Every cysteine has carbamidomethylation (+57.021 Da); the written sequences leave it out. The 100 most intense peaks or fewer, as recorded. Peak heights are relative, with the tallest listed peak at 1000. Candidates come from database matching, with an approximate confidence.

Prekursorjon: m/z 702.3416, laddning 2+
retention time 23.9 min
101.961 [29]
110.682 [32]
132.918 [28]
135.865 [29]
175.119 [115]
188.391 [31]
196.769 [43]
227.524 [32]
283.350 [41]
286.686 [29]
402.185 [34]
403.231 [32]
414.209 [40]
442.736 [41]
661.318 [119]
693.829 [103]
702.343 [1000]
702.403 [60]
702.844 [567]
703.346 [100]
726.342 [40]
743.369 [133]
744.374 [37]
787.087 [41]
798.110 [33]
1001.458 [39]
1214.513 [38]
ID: RAGELTDEEVER (confidence 90%)
Elemental formula: C56H94N18O24 | Intensity explained: 81% | From protein: Small ribosomal subunit protein uS13 (rps18, A0A8P4GEZ0) | Location: 55-66 | Measured neutral mass: 1402.669 Da | Stretches of unproven order: R1-E4, L5-D7, V10-E11
Marked peaks: {"175.12": "y1", "403.23": "y3", "661.32": "y5", "414.21": "b4", "743.37": "b7", "1001.46": "b9", "726.34": "b7-NH3", "693.83": "precursor-NH3^2", "702.34": "precursor^2", "702.84": "precursor^2 13C", "703.35": "precursor^2 13C2", "744.37": "b7 13C"}

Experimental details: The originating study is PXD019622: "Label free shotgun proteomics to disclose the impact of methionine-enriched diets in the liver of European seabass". Derived from Dicentrarchus labrax. Conditions of this sample: material: liver; time: 85 days of feeding. The protease here was trypsin. The mass spectrometer used for acquisition was Q Exactive.